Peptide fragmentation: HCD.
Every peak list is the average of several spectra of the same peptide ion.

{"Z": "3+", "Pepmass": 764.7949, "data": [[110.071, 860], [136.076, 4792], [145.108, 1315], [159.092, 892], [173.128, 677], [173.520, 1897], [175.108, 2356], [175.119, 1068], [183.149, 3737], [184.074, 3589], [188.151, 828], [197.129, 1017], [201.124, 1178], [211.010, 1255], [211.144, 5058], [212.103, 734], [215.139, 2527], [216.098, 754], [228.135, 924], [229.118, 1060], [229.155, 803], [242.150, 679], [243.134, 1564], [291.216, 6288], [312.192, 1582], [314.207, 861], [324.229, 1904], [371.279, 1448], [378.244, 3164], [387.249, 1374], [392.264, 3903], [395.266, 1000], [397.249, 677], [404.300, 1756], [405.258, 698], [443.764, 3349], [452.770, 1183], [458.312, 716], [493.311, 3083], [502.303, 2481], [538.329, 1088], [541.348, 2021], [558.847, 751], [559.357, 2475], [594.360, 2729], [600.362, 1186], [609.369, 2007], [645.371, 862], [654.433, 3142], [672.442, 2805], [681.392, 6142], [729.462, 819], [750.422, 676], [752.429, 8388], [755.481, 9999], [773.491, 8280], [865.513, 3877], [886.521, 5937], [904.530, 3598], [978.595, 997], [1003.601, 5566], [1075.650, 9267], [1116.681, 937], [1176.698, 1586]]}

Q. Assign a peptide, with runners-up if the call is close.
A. (itraq4)-LISTITMVITPLIASTTTK(itraq4)
Probability correct: 99%

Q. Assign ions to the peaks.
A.
- whole tag, 145.108
- int IS-CO, 173.128
- int PL-CO, 183.149
- int TI-H2O, 197.129
- int IS, 201.124
- int PL, 211.144
- int TI, 215.139
- y1, 291.216
- int ITP, 312.192
- int VIT, 314.207
- int PLI, 324.229
- b2, 371.279
- y2, 392.264
- int PLIA, 395.266
- b3, 458.312
- y3, 493.311
- y9++, 538.329
- b4-H2O, 541.348
- b4, 559.357
- y4, 594.360
- b5-H2O, 654.433
- b5, 672.442
- y5, 681.392
- y6, 752.429
- b6-H2O, 755.481
- b6, 773.491
- y7, 865.513
- b7-H2O, 886.521
- b7, 904.530
- y8, 978.595
- b8, 1003.601
- y9, 1075.650
- b9, 1116.681
- y10, 1176.698

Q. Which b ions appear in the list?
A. b2, b3, b4, b5, b6, b7, b8 and b9.

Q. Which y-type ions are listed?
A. y1, y2, y3, y4, y5, y6, y7, y8, y9 and y10.

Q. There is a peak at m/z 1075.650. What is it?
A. m/z 1075.650 is labelled y9, which refers to the last 9 residues (PLIASTTTK), charge 1+.